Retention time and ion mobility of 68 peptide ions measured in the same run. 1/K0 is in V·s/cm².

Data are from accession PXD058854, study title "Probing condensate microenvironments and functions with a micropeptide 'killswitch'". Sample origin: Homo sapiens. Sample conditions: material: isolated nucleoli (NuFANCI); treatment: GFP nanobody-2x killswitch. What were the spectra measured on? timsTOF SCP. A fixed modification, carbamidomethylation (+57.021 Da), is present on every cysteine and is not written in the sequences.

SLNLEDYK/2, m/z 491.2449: 26.9 min, 1/K0 0.842
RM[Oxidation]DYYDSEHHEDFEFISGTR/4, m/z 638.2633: 30.4 min, 1/K0 0.880
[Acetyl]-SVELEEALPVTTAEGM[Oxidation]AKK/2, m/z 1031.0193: 42.9 min, 1/K0 1.210
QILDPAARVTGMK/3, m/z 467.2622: 30.0 min, 1/K0 0.821
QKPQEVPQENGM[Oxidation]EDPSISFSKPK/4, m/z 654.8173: 24.5 min, 1/K0 0.917
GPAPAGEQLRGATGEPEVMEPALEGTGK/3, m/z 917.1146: 34.5 min, 1/K0 1.004
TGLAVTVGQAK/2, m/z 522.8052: 24.3 min, 1/K0 0.845
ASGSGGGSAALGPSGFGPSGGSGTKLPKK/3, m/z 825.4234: 24.1 min, 1/K0 1.027
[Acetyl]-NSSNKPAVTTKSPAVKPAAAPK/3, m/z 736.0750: 18.2 min, 1/K0 1.019
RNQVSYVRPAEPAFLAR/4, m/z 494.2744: 30.9 min, 1/K0 0.780
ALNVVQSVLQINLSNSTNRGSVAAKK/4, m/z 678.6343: 45.8 min, 1/K0 0.900
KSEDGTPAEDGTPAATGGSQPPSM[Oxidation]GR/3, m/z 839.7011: 14.6 min, 1/K0 0.928
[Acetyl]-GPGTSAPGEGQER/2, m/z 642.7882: 16.7 min, 1/K0 0.926
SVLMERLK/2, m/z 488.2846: 23.1 min, 1/K0 0.848
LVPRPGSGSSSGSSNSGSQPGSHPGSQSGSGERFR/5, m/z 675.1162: 14.9 min, 1/K0 0.936
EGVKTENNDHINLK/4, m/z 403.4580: 15.4 min, 1/K0 0.746
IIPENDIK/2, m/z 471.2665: 20.5 min, 1/K0 0.817
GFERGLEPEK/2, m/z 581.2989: 18.2 min, 1/K0 0.901
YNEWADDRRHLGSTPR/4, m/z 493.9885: 17.8 min, 1/K0 0.768
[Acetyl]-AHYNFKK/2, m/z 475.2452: 14.6 min, 1/K0 0.816
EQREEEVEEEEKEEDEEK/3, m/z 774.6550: 13.7 min, 1/K0 0.990
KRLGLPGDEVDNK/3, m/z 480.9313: 18.4 min, 1/K0 0.762
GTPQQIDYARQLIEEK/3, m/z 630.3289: 37.0 min, 1/K0 0.896
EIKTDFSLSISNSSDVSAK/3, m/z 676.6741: 36.6 min, 1/K0 0.877
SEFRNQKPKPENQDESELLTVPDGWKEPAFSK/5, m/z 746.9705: 38.0 min, 1/K0 1.010
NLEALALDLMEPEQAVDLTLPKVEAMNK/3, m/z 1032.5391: 62.6 min, 1/K0 1.245
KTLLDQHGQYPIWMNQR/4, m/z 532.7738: 36.2 min, 1/K0 0.835
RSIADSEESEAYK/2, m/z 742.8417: 15.0 min, 1/K0 0.982
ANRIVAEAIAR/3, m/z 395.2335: 21.8 min, 1/K0 0.761
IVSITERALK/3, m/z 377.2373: 24.6 min, 1/K0 0.724
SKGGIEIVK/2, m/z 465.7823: 17.5 min, 1/K0 0.820
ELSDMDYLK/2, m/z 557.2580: 32.0 min, 1/K0 0.891
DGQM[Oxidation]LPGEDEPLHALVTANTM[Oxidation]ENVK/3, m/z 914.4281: 40.3 min, 1/K0 1.021
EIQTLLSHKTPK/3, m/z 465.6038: 21.3 min, 1/K0 0.781
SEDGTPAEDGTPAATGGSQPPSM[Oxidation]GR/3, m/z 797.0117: 16.4 min, 1/K0 1.048
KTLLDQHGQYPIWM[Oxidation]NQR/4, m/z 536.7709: 32.0 min, 1/K0 0.847
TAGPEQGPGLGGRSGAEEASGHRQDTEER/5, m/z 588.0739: 14.0 min, 1/K0 0.845
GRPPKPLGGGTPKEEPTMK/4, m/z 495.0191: 15.6 min, 1/K0 0.858
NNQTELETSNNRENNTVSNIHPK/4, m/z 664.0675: 17.8 min, 1/K0 0.906
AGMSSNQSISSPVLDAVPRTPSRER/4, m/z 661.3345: 32.4 min, 1/K0 0.925
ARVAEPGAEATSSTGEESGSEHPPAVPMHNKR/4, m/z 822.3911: 17.9 min, 1/K0 1.000
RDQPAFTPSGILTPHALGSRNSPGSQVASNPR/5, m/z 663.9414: 34.9 min, 1/K0 0.944
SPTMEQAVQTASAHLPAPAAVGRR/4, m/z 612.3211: 39.1 min, 1/K0 0.903
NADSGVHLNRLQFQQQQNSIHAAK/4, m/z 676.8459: 26.0 min, 1/K0 0.904
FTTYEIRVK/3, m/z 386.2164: 26.9 min, 1/K0 0.710
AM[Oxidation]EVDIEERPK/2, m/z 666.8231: 17.0 min, 1/K0 0.985
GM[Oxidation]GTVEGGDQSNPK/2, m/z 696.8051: 11.1 min, 1/K0 0.927
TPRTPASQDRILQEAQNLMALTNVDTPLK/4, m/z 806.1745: 54.9 min, 1/K0 1.020
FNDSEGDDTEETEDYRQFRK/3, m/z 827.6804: 21.0 min, 1/K0 0.929
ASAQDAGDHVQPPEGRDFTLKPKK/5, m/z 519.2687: 21.3 min, 1/K0 0.849
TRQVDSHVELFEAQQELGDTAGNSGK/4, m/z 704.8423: 33.2 min, 1/K0 0.968
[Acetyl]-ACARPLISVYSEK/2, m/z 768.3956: 36.1 min, 1/K0 1.056
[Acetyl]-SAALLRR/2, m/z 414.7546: 24.6 min, 1/K0 0.759
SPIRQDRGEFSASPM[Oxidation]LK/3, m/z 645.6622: 22.1 min, 1/K0 0.852
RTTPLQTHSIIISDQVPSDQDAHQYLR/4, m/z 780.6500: 34.4 min, 1/K0 0.990
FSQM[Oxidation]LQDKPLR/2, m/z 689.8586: 20.1 min, 1/K0 0.990
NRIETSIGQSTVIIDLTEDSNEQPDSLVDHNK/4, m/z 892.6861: 44.4 min, 1/K0 1.022
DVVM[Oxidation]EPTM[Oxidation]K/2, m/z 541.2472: 14.8 min, 1/K0 0.827
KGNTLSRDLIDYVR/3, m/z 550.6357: 33.5 min, 1/K0 0.811
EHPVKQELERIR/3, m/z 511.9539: 16.4 min, 1/K0 0.810
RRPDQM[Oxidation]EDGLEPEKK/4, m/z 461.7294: 11.7 min, 1/K0 0.752
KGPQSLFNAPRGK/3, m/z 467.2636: 19.9 min, 1/K0 0.756
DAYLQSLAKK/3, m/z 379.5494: 24.1 min, 1/K0 0.687
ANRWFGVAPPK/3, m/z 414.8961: 29.9 min, 1/K0 0.765
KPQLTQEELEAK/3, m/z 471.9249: 18.8 min, 1/K0 0.781
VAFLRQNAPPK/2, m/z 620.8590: 21.3 min, 1/K0 0.955
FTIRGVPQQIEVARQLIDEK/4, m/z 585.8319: 45.3 min, 1/K0 0.862
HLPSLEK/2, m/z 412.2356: 15.0 min, 1/K0 0.773